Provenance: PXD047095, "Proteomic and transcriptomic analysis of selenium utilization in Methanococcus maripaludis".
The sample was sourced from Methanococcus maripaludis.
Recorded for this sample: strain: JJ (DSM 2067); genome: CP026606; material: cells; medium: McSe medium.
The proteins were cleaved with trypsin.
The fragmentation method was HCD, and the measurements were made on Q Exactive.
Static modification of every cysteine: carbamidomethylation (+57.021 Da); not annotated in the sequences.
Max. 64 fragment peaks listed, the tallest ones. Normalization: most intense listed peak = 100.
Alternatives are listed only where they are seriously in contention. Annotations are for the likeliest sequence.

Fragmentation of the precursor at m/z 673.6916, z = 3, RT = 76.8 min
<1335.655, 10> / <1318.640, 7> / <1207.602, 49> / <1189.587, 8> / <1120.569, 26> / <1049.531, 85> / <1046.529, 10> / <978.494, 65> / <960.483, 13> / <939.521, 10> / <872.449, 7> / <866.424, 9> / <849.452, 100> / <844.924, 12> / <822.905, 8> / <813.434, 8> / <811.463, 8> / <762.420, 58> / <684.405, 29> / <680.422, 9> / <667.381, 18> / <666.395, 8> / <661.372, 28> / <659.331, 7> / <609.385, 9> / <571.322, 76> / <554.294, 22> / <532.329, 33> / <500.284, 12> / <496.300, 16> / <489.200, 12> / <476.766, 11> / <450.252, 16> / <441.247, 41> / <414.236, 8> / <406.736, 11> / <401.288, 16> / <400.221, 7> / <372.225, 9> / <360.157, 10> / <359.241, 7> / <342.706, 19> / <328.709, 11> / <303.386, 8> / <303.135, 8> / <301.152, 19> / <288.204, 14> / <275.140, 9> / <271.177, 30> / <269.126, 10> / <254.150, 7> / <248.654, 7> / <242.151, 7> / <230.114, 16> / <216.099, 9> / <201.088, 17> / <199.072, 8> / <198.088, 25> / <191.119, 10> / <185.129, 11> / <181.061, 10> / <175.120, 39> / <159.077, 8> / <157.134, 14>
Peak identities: int(AI-CO) (157.134); int(SA) (159.077); y1+ (175.120); int(AI) (185.129); int(QS-H2O) (198.088); int(AE) (201.088); int(QS) (216.099); int(TQ) (230.114); int(IQ) (242.151); b2-NH3+ (254.150); b2+ (271.177); y2+ (288.204); int(TQA) (301.152); b6++ (342.706); b3+ (372.225); int(AIQS) (400.221); y3+ (401.288); b7++ (406.736); int(TQAI) (414.236); b8-H2O++ (441.247); b8++ (450.252); b9-H2O++ (476.766); b4+ (500.284); y4+ (532.329); b5-NH3+ (554.294); b5+ (571.322); y12-H2O++ (659.331); y5+ (661.372); b6-H2O+ (666.395); b6-NH3+ (667.381); b6+ (684.405); y6+ (762.420); y7+ (849.452); y8-H2O+ (960.483); y8+ (978.494); y9+ (1049.531); y10+ (1120.569); y11-H2O+ (1189.587); y11+ (1207.602); y12-NH3+ (1318.640); y12+ (1335.655)
Proposed peptides:
* (+43.01)-VKTQAIQSAAESTEMLLR - 0.70
* VK(+43.01)TQAIQSAAESTEMLLR - 0.20
These differ only in where the modification sits.
Precursor neutral mass: 2018.053 Da